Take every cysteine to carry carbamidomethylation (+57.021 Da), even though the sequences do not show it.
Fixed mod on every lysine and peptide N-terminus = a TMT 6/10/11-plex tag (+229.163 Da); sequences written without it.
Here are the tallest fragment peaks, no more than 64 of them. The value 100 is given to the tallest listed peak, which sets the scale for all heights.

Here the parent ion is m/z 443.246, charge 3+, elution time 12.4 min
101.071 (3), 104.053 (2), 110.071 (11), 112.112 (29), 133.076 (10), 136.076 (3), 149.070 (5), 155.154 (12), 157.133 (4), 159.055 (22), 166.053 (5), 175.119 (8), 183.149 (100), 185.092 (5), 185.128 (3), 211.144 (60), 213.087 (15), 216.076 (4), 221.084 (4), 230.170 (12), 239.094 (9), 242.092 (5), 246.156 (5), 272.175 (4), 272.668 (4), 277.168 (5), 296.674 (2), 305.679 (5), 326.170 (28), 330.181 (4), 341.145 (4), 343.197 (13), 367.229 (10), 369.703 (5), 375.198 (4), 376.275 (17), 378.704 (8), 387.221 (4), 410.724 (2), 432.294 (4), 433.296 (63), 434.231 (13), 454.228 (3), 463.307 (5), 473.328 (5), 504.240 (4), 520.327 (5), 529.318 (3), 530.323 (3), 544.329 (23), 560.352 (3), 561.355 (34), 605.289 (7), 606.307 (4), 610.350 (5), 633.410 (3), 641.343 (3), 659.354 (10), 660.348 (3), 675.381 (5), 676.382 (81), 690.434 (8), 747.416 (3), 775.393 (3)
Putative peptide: HVSGLTEEAR (90%)
PTMs: only the fixed ones; Calculated monoisotopic mass: 1326.7095 Da; Intensity explained: 11%; Measured neutral mass: 1326.716 Da; Order not fixed by the main ion series: V2-S3
Peaks accounted for: 110.071 = immonium H, 175.119 = y(1), 230.170 = tag ion, 246.156 = y(2), 277.168 = b(3)^2, 296.674 = b(4)-H2O^2, 305.679 = b(4)^2, 367.229 = b(1), 375.198 = y(3), 504.240 = y(4), 605.289 = y(5), 610.350 = b(4), 775.393 = y(7)

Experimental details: The specimen is from Oceanidesulfovibrio marinus. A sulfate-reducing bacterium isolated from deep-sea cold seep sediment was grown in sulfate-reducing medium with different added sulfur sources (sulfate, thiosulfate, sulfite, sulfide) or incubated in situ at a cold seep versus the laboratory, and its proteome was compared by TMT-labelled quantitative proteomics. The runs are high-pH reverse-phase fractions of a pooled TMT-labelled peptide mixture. Sample details: run type: fraction series; strain: CS1; material: cells. Digest: trypsin. Instrument: Q Exactive Plus; fragmentation: HCD.